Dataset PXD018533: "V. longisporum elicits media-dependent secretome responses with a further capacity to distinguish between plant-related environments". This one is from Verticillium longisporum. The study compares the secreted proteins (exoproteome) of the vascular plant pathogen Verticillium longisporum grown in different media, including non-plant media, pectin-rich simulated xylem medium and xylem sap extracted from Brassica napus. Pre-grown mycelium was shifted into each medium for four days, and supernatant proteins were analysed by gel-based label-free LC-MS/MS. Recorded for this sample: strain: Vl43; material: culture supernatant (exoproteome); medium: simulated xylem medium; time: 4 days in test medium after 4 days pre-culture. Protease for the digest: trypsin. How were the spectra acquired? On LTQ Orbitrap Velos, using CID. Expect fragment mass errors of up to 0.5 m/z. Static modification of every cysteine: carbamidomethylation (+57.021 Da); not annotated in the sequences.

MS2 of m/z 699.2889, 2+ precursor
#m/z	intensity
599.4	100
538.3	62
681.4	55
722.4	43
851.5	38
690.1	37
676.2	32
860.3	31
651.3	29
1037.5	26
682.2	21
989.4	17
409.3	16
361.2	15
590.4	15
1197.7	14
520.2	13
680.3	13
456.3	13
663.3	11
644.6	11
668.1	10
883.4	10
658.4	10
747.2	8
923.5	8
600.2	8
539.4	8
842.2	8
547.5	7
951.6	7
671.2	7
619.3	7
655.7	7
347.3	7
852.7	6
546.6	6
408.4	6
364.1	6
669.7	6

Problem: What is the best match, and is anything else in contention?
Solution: AECWEALEM[Oxidation]DK
P(correct): 99%
Not ruled out: none found

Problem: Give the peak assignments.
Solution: 409.3 y3 | 538.3 y4 | 651.3 y5 | 722.4 y6 | 851.5 y7 | 1037.5 y8 | 1197.7 y9 | 599.4 y9²⁺ | 361.2 b3 | 547.5 b4 | 676.2 b5 | 747.2 b6 | 860.3 b7 | 989.4 b8 | 520.2 y4-H2O | 590.4 y9-H2O²⁺ | 658.4 b5-H2O | 842.2 b7-H2O | 690.1 precursor-H2O²⁺ | 539.4 y4 isotope

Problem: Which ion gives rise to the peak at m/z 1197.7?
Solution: What appears at m/z 1197.7 is y9, namely the last 9 residues (CWEALEMDK), charge 1+.

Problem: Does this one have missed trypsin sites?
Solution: Zero missed sites.

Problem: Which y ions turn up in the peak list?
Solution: y3, y4, y5, y6, y7, y8 and y9.

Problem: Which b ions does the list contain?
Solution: b3, b4, b5, b6, b7 and b8.